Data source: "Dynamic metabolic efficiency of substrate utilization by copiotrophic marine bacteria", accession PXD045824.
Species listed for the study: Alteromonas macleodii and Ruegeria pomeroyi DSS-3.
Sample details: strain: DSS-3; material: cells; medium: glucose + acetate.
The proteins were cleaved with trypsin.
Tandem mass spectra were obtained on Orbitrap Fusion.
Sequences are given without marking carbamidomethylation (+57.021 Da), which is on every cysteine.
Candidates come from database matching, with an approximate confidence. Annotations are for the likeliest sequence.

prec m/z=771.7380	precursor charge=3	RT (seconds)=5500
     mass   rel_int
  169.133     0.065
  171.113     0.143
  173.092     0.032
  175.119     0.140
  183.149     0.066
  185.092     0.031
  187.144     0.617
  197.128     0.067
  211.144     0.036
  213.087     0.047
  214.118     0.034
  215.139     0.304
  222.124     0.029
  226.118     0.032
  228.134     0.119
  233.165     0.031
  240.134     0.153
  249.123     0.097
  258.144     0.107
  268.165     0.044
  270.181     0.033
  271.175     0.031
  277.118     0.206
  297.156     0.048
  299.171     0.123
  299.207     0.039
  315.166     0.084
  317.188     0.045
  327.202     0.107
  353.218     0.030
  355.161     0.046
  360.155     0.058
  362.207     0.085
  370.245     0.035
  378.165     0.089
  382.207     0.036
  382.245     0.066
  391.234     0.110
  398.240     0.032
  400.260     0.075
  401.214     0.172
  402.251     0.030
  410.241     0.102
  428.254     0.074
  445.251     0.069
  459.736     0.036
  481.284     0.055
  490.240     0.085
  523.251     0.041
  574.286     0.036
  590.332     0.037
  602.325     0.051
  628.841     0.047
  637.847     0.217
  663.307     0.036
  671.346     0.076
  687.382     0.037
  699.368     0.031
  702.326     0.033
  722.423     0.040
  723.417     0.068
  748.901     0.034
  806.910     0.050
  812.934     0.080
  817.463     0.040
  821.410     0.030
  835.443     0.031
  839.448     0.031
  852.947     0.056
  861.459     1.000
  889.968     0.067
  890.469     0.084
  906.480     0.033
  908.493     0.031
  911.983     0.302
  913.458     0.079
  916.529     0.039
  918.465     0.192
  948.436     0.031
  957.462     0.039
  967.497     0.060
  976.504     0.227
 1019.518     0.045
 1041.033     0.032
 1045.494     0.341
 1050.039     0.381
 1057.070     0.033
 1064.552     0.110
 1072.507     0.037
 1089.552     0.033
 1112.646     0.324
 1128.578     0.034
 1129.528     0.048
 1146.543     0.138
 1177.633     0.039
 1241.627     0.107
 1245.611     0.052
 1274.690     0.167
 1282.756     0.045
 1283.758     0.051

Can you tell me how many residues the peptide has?
Number of residues: 21.

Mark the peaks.
175.119: y1 +R; 445.251: y4 +QAA; 671.346: y6 +PE; 1241.627: y11; 699.368: y12^2 +R; 748.901: y13^2 +V; 812.934: y15^2 +GA; 861.459: y16^2 +P; 911.983: y17^2 +T; 976.504: y18^2 +E; 1050.039: y19^2 +F; 215.139: b2 +TL; 362.207: b3 +F; 852.947: y16-17^2; 967.497: y18-18^2; 1041.033: y19-18^2; 197.128: b2-18; 187.144: a2; 171.113: int. AV; 226.118: int. PGA; 228.134: int. GAV; 249.123: int. FE-28; 277.118: int. FE; 355.161: int. PEQ; 360.155: int. FET-18; 378.165: int. FET; 481.284: int. PGAVR

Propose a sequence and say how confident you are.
{"TLFETPGAVRPVLCTPEQAAR": "99%"}

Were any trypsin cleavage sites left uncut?
Missed sites: 0.

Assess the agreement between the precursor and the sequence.
The m/z calculates to 771.7388, so the error is -1.1 ppm.

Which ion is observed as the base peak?
Ion: y16^2. m/z: 861.459. Corresponds to the last 16 residues (PGAVRPVLCTPEQAAR), charge 2+.

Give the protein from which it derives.
UDP-3-O-acyl-N-acetylglucosamine deacetylase (lpxC, Q5LU53, Ruegeria pomeroyi), residues 271 to 291.